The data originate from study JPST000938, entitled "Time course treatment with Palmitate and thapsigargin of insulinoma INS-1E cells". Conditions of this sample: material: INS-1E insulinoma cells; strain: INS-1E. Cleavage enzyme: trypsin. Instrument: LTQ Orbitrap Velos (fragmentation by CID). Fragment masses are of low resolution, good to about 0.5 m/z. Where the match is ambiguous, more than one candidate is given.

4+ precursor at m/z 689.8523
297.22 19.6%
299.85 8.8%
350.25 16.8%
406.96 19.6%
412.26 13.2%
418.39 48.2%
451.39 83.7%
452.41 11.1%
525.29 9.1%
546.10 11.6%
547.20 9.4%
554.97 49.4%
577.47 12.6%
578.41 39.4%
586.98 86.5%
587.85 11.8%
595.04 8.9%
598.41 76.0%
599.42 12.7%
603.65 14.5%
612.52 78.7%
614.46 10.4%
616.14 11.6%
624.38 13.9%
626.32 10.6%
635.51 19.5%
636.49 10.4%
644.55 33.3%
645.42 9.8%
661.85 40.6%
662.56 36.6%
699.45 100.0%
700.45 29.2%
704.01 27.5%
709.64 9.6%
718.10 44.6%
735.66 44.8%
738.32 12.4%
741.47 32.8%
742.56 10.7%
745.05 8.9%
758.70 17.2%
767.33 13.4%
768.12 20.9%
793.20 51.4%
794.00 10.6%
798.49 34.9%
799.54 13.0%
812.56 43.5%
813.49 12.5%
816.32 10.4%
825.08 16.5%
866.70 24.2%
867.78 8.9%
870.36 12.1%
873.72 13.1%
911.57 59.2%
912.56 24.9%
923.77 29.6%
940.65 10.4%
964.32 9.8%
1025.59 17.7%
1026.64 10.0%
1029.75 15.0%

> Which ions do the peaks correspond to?
299.85 [y2++] | 350.25 [y3++] | 406.96 [y4++] | 418.39 [b1] | 451.39 [y1] | 452.41 [y1 isotope] | 554.97 [y7++] | 578.41 [b2] | 598.41 [y2] | 599.42 [y2 isotope] | 612.52 [y8++] | 661.85 [y9++] | 699.45 [y3] | 700.45 [y3 isotope] | 718.10 [b9++] | 735.66 [y10++] | 741.47 [b3] | 742.56 [b3 isotope] | 793.20 [y11++] | 798.49 [b4] | 799.54 [b4 isotope] | 812.56 [y4] | 813.49 [y4 isotope] | 825.08 [b11++] | 866.70 [y12++] | 873.72 [b12++] | 911.57 [b5] | 912.56 [b5 isotope] | 923.77 [y13++] | 940.65 [y5] | 1025.59 [b6] | 1026.64 [b6 isotope] | 1029.75 [b15++]

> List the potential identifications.
[+304.2054]-LC[+57.0215]YGLNM[+15.9949]DFVDPAQITM[+15.9949]K[+304.2054]
Confidence in the match: secure

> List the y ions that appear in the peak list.
y1, y2, y3, y4, y5, y7, y8, y9, y10, y11, y12 and y13.

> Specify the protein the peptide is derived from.
Ribonucleoside-diphosphate reductase (Rrm1, A0A8I5Y915, Rattus norvegicus), residues 25 to 42; it is shared, with other genes numbering 1.

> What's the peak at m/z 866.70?
m/z: 866.70 | Ion: y12++ | Description: the last 12 residues (MDFVDPAQITMK), charge 2+